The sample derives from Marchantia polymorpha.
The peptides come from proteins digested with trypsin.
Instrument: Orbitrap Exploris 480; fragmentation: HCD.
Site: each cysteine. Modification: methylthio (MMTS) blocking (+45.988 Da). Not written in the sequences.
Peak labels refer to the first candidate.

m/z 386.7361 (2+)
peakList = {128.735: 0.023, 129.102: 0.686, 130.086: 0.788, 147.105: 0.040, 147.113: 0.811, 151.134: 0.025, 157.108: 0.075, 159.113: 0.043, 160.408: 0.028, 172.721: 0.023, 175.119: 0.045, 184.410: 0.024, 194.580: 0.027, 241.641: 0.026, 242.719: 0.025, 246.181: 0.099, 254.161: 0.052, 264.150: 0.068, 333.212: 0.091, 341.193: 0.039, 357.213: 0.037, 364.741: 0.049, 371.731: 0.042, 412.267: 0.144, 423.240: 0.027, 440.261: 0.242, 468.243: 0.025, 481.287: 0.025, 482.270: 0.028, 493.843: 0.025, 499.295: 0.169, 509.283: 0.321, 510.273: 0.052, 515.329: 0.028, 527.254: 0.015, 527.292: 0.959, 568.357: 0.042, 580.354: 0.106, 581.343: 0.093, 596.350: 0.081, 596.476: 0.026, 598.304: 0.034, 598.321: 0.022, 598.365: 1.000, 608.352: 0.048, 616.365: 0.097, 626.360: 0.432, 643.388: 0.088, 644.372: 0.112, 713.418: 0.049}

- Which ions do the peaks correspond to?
  y1-18 (129.102), y1-17 (130.086), y1 (147.113), y2 (246.181), b2 (254.161), b5(2+) (264.150), y3 (333.212), b3 (341.193), a4 (412.267), b4 (440.261), a5 (499.295), b5-18 (509.283), b5 (527.292), a6 (598.365), b6-18 (608.352), y6 (616.365), b6 (626.360)

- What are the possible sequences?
  RPSVSVK
Estimated confidence: 99%

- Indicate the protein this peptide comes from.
  Protein kinase domain-containing protein (AXG93_3271s1050, A0A176VPD0), residues 38 to 44; it is shared, with other genes numbering 1.

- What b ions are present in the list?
  b2, b3, b4, b5 and b6.